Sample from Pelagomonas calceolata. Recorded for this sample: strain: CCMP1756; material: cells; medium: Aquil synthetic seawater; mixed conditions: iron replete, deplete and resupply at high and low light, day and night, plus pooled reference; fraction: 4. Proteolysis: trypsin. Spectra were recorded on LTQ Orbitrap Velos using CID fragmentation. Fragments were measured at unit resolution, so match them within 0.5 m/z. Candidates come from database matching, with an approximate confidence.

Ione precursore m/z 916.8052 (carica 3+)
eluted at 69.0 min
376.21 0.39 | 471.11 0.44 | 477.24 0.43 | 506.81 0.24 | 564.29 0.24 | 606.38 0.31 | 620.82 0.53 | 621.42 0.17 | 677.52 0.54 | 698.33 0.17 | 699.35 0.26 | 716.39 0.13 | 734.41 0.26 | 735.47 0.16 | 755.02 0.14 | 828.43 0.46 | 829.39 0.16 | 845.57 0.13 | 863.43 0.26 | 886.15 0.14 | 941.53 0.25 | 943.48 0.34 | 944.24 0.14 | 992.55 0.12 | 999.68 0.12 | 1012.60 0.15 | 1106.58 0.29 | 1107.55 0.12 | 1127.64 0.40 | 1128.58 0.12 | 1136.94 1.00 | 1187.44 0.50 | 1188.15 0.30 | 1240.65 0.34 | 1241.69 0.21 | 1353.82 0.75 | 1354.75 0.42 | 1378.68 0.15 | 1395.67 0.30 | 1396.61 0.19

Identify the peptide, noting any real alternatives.
(tmt)-ATPSIEIADLIC(cam)ENEEQETK(tmt) (confidence 99%)

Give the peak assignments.
376.21 (y1), 477.24 (y2), 506.81 (b8²⁺), 564.29 (b9²⁺), 606.38 (y3), 620.82 (b10²⁺), 677.52 (b11²⁺), 698.33 (y9²⁺), 699.35 (b5), 716.39 (y4-H2O), 734.41 (y4), 755.02 (y10²⁺), 828.43 (b6), 829.39 (b6 13C), 863.43 (y5), 941.53 (b7), 943.48 (b15²⁺), 992.55 (y6), 1012.60 (b8), 1106.58 (y7), 1107.55 (y7 13C), 1127.64 (b9), 1128.58 (b9 13C), 1136.94 (b18²⁺), 1187.44 (b19²⁺), 1240.65 (b10), 1241.69 (b10 13C), 1353.82 (b11), 1354.75 (b11 13C), 1378.68 (y9-NH3), 1395.67 (y9), 1396.61 (y9 13C)

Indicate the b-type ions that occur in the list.
b5, b6, b7, b8, b9, b10, b11, b15, b18 and b19.

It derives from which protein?
Saccharopine dehydrogenase NADP binding domain-containing protein (PECAL_3P05920, A0A8J2SNZ0), residues 55 to 74.

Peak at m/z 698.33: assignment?
That's y9²⁺ at m/z 698.33, in other words the last 9 residues (CENEEQETK), charge 2+.

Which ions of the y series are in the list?
y1, y2, y3, y4, y5, y6, y7, y9 and y10.